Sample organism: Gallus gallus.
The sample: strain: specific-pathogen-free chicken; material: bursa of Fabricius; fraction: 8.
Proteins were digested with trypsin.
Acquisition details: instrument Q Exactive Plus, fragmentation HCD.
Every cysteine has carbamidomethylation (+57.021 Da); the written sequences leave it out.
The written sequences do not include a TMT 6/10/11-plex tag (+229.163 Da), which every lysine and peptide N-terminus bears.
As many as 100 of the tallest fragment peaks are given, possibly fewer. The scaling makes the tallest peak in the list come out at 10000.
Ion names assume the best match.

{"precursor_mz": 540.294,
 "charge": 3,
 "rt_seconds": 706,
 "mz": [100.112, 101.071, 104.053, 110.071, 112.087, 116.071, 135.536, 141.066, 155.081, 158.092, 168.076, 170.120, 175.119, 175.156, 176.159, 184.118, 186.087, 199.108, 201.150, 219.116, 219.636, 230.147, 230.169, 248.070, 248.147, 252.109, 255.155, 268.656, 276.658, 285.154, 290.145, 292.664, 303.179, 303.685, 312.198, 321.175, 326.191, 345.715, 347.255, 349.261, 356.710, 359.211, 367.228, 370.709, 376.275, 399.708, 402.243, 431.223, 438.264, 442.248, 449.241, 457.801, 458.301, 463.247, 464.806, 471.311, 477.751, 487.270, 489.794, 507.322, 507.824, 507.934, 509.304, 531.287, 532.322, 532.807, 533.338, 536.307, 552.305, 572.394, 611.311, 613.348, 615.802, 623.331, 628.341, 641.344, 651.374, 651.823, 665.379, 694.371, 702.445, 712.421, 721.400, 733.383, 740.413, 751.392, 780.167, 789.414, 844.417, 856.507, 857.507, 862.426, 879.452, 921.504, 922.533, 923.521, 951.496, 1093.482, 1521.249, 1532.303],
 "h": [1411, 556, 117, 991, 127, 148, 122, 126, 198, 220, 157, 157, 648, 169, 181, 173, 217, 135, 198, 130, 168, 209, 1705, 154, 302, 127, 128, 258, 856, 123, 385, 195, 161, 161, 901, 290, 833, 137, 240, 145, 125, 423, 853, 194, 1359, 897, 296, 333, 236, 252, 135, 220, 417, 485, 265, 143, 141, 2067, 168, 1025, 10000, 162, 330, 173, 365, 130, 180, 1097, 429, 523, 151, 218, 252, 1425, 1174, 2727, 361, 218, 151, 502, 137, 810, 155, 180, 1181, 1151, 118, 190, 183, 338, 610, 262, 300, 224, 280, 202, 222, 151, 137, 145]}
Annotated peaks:
y1	376.28
y2	536.31
y2(2+)	268.66
y3	623.33
y4	694.37
y5	751.39
y6	879.45
b1	359.21
b2	487.27
b4	641.34
b5	740.41
y5-H2O	733.38
y6-NH3	862.43
y6-H2O(2+)	431.22
a4	613.35
a5	712.42
int(GVQ)	285.15
immonium Q	101.07
whole tag	230.17
Top candidate: EQPGVQGASCK, probability 0.99
PTMs: only the fixed ones; Formula: C62[13C]8H117N17[15N]2O22S; Explained intensity: 33%; Backbone bonds with an ion: 9 of 10; Source protein: tRNA (cytidine(32)/guanosine(34)-2'-O)-methyltransferase (FTSJ1, A0A8V0X797); Taxon: Gallus gallus; Measured neutral mass: 1617.860 Da